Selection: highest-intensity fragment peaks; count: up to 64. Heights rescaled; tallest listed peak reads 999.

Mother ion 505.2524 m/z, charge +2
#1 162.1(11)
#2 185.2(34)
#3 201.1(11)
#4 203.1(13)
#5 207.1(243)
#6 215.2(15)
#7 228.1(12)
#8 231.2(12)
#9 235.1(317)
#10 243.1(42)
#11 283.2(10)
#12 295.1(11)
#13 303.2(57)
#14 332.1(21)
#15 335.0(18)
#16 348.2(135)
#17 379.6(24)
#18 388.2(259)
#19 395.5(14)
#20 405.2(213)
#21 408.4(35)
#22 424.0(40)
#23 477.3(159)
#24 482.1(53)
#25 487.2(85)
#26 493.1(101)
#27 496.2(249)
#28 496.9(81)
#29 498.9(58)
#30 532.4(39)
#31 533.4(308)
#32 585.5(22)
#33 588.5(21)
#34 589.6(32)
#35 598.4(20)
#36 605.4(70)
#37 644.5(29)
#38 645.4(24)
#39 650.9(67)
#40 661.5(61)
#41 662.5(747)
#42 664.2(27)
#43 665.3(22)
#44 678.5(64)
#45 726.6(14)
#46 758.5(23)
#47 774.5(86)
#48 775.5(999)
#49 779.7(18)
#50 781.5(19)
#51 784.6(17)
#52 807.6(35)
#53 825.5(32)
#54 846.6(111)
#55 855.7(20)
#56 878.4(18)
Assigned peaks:
| m/z | ion |
|---|---|
| 185.2 | y1 |
| 207.1 | a2 |
| 235.1 | b2 |
| 348.2 | y2 or b3 |
| 388.2 | y6^2 or y3-NH3 |
| 405.2 | y3 |
| 424.0 | y7^2 |
| 477.3 | b4 |
| 496.2 | precursor-H2O^2 |
| 533.4 | y4 |
| 588.5 | b5-NH3 |
| 605.4 | b5 |
| 662.5 | y5 |
| 758.5 | y6-NH3 |
| 775.5 | y6 |
| 807.6 | b7-H2O |
| 825.5 | b7 |
| 846.6 | y7 |
Best hit: YAIEQGYR(+10.01)
How sure: 0.99
Also possible: n/a
PTMs: a heavy SILAC label on R8
Precursor mass error: -0.2 ppm
Explained intensity: 76%
Organism: Staphylococcus aureus
Precursor neutral mass: 1008.490 Da

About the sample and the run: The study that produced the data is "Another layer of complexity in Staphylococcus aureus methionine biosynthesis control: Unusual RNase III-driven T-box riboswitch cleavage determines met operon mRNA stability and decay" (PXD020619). organism=Staphylococcus aureus subsp. aureus str. Newman. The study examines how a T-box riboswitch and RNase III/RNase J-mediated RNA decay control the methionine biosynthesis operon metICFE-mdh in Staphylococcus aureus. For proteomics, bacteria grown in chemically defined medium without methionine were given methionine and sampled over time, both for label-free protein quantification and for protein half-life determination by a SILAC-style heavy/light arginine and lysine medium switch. The sample: strain: Newman; material: cells; medium: chemically defined medium without methionine; treatment: methionine addition after methionine deprivation; dose: 10 mM methionine. The enzyme used for digestion was trypsin. Fragment tolerance: 0.5 m/z.